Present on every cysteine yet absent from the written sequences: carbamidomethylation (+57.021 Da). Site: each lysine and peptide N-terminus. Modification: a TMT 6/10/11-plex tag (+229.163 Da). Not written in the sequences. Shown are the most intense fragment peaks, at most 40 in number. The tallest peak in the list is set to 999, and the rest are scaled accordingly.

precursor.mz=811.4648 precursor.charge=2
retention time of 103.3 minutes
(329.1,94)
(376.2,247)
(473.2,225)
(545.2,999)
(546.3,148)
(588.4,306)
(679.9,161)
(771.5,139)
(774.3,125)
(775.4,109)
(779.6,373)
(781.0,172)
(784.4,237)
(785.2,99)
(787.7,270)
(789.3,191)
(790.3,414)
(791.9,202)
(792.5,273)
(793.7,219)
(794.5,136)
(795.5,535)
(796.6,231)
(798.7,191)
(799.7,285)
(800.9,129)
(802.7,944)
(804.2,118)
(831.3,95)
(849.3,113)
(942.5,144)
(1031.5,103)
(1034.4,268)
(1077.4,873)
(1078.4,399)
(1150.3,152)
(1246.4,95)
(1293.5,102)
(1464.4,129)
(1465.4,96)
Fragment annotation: 376.2 [y1+], 588.4 [y3+], 1077.4 [y7+], 1293.5 [y9+], 329.1 [b1+], 545.2 [b3+], 1034.4 [b7+], 1246.4 [b9+], 802.7 [precursor-H2O++], 546.3 [b3+ 13C], 1078.4 [y7+ 13C]
Peptide candidates:
* VTDPYNDLVK, probability 0.90
Modified residues: only the fixed ones; Monoisotopic mass: 1620.9129 Da; Mass error: +1.3 ppm; Explained intensity: 44%; Bonds covered: 4 of 9; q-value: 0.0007

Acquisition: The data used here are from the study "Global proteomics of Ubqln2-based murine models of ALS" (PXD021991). The study covers Homo sapiens and Mus musculus. Recorded for this sample: material: hippocampus; tmt channels: Ubqln2 knockout and wild type littermates mixed; method: TMT10-plex SPS-MS3, Orbitrap Fusion; fraction: 4. The enzyme used for digestion was trypsin. The peptide ions were fragmented by CID. Fragments were measured at unit resolution, so match them within 0.5 m/z.